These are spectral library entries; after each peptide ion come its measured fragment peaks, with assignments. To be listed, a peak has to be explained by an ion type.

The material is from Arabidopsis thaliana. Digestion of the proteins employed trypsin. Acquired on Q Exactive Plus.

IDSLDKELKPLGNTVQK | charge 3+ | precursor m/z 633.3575
147.113 / 52% [y1], 183.149 / 18% [int PL-CO], 201.123 / 49% [a2], 211.143 / 13% [int PL]
229.118 / 46% [b2], 244.130 / 17% [int DK], 257.161 / 12% [y2-H2O], 258.144 / 30% [y2-NH3]
275.170 / 26% [y2], 298.138 / 11% [b3-H2O], 316.150 / 30% [b3], 374.242 / 17% [y3]
428.747 / 60% [y8++], 646.357 / 42% [y6], 735.418 / 21% [y13++], 759.439 / 22% [y7]
783.386 / 18% [b7-H2O], 801.394 / 40% [b7], 835.473 / 21% [y15++], 839.470 / 11% [y8-NH3]
856.488 / 100% [y8], 892.989 / 38% [y16++], 914.484 / 28% [b8], 984.589 / 10% [y9]
1097.667 / 13% [y10]
P(correct): 99%

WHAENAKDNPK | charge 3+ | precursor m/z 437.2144
102.055 / 9% [imm(E)], 110.072 / 38% [imm(H)], 129.103 / 100% [y1-H2O], 130.087 / 9% [y1-NH3]
147.113 / 17% [y1], 159.092 / 49% [imm(W)], 226.155 / 9% [y2-H2O], 244.166 / 21% [y2]
324.145 / 12% [b2], 431.540 / 11% [precursor-NH3+++], 473.236 / 16% [y4], 493.750 / 9% [y9++]
525.226 / 6% [b9-NH3++], 553.766 / 7% [y10-NH3++], 562.279 / 20% [y10++], 601.329 / 6% [y5]
621.243 / 7% [b5-NH3]
P(correct): 99%

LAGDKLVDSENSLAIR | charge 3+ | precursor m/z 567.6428
157.133 / 100% [a2], 158.092 / 17% [y1-NH3], 175.119 / 92% [y1], 185.128 / 50% [b2]
242.150 / 23% [b3], 288.202 / 57% [y2], 359.240 / 65% [y3], 372.187 / 20% [int AGDK]
414.235 / 34% [int GDKL], 472.326 / 42% [y4], 485.273 / 19% [b5], 559.359 / 62% [y5]
673.395 / 98% [y6], 802.439 / 23% [y7], 889.474 / 32% [y8], 987.480 / 22% [y9-NH3]
1004.500 / 42% [y9], 1086.546 / 17% [y10-NH3], 1103.574 / 40% [y10], 1216.657 / 18% [y11]
P(correct): 99%

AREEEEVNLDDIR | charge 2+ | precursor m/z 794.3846
158.093 / 3% [y1-NH3], 175.119 / 16% [y1], 228.145 / 6% [b2], 288.203 / 100% [y2]
403.229 / 15% [y3], 486.230 / 5% [b4], 744.311 / 6% [b6], 844.445 / 4% [y7]
1185.528 / 11% [b10], 1300.563 / 67% [b11], 1360.615 / 5% [y11], 1413.660 / 4% [b12]
P(correct): 99%

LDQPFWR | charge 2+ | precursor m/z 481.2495
70.066 / 17% [imm(P)], 84.045 / 11% [imm(Q-NH3)], 86.097 / 100% [imm(L/I)], 88.040 / 5% [imm(D)]
101.071 / 23% [imm(Q)], 120.081 / 21% [imm(F)], 158.092 / 4% [y1-NH3], 159.091 / 9% [imm(W)]
175.119 / 18% [y1], 201.123 / 8% [a2], 229.117 / 7% [b2], 361.197 / 4% [y2]
508.263 / 4% [y3], 605.318 / 33% [y4], 716.347 / 4% [y5-NH3], 733.366 / 21% [y5]
848.401 / 5% [y6]
P(correct): 99%